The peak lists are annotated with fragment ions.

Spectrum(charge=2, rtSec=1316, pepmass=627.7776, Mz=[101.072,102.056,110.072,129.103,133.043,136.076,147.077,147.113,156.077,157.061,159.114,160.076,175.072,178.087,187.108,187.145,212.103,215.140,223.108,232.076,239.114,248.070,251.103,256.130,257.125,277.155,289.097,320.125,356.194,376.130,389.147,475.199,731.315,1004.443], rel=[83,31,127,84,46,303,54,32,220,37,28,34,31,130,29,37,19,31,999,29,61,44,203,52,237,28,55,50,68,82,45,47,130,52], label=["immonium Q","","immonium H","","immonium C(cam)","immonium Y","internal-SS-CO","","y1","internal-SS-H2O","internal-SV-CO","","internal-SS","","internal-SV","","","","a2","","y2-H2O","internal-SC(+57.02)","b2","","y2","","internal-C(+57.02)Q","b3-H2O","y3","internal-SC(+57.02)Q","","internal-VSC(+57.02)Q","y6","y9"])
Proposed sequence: SYSSVSC(+57.02)QVTH
Posterior probability: 0.99
Modifications: carbamidomethylation on C7
Monoisotopic mass: 1253.5347 Da
Share of listed intensity explained: 84%
Cleavages seen: 5 of 10
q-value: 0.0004
Neutral mass: 1253.541 Da
Cleavage: one end was not made by the enzyme

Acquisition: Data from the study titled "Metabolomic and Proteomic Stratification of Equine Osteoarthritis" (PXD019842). Origin (species): Equus caballus. Digestion protease: trypsin. The instrument was Q Exactive.